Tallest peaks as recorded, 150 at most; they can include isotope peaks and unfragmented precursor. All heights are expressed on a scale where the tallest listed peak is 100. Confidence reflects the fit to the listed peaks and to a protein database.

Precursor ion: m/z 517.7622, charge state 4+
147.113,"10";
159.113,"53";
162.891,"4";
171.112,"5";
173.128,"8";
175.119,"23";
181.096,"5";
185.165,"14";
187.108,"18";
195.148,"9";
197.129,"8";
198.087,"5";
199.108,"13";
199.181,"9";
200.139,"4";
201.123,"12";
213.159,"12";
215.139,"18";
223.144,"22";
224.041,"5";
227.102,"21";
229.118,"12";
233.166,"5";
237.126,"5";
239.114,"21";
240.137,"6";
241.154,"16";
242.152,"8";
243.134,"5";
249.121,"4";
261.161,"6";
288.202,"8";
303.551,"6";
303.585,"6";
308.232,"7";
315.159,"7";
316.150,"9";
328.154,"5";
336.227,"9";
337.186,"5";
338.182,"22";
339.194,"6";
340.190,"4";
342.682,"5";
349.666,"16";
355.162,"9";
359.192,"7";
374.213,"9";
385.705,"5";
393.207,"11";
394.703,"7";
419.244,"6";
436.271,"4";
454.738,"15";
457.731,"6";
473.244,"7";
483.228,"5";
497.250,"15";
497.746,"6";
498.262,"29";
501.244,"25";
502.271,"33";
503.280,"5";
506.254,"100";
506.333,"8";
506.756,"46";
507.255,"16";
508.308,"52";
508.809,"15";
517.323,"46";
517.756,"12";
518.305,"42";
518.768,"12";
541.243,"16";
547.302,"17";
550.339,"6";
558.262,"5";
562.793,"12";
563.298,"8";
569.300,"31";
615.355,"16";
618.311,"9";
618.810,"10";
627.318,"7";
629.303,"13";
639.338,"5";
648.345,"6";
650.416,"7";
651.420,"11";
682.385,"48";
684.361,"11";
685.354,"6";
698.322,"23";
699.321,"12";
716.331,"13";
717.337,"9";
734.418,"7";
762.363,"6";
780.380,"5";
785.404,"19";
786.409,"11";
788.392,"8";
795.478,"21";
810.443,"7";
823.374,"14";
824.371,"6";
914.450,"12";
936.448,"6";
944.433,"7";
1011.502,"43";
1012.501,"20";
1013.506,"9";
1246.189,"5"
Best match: HTVYQSVELPETHQMLR, 99%
Mods: none
Calculated monoisotopic mass: 2067.0208 Da
Mass error: -0.5 ppm
Intensity explained: 39%
Cleavages seen: 15 of 16
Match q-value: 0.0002
Neutral mass: 2067.020 Da
Termini: one end was not made by the enzyme
Residues whose order the peaks leave open: H1-T2
Matched peaks:
ion	m/z
y1	175.12
b2	239.11
y2	288.20
b5++	315.16
SVE internal	316.15
b3	338.18
y5++	342.68
b6-H2O++	349.67
y6++	393.21
y3	419.24
y7++	457.73
b4-H2O	483.23
y8-H2O++	497.25
b4	501.24
y8++	506.25
y8++ isotope	506.76
y8++ 2nd isotope	507.26
y4	547.30
y9++	562.79
y9++ isotope	563.30
y10-H2O++	618.31
y10-NH3++	618.81
y10++	627.32
b5	629.30
y5	684.36
b6-H2O	698.32
b6-H2O isotope	699.32
b6	716.33
b6 isotope	717.34
y6	785.40
y6 isotope	786.41
y7	914.45
b8	944.43
y8	1011.50
y8 isotope	1012.50
y8 2nd isotope	1013.51

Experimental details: Origin (species): Bos taurus. Sample conditions: strain: German Holstein; material: kidney cortex and medulla; medium: total mixed ration, 15% crude protein. The protease used was trypsin. The measurements were made on Q Exactive HF.